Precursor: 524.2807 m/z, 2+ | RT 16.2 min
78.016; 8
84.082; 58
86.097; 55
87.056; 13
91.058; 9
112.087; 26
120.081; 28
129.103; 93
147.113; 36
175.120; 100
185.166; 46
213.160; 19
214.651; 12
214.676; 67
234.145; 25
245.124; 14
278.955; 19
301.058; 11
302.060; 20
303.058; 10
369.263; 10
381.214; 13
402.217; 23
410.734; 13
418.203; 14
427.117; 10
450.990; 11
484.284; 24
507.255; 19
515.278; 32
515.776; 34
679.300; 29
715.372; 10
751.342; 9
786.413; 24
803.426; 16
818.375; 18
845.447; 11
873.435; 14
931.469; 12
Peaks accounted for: [(175.120, "y1 +R"), (679.300, "y7"), (418.203, "y8 2+ +R"), (213.160, "b2 +VL"), (369.263, "b3 +R"), (484.284, "b4 +D"), (715.372, "b7 +SSG"), (786.413, "b8 +A"), (873.435, "b9 +S"), (245.124, "y2-NH3"), (818.375, "y8-NH3"), (931.469, "y9-NH3"), (185.166, "a2"), (845.447, "a9"), (515.278, "precursor-H2O 2+"), (515.776, "precursor-NH3 2+"), (86.097, "imm(L/I)"), (112.087, "imm(R-NH3)")]
Interpretation: VLRDSSGASR
Probability correct: 0.99
Next best: -
Calculated monoisotopic mass: 1046.5469 Da; Precursor mass error: -0.0 ppm; Matched intensity: 48%; Backbone bonds with an ion: 6 of 9; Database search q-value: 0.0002; From protein: RNA-binding motif, single-stranded-interacting protein 1 (Rbms1, Q91W59); Location: 172-181; Protein's organism: Mus musculus; Measured neutral mass: 1046.547 Da; Stretches of unproven order: V1-L2, S5-G7

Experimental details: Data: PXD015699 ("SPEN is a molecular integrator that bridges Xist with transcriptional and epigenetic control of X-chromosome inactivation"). This sample is of Mus musculus origin. The sample: material: nuclear extract; extract: GFP-trap immunoprecipitate. Digested with trypsin. Mass spectrometer: Q Exactive HF-X. Fragmentation method: HCD.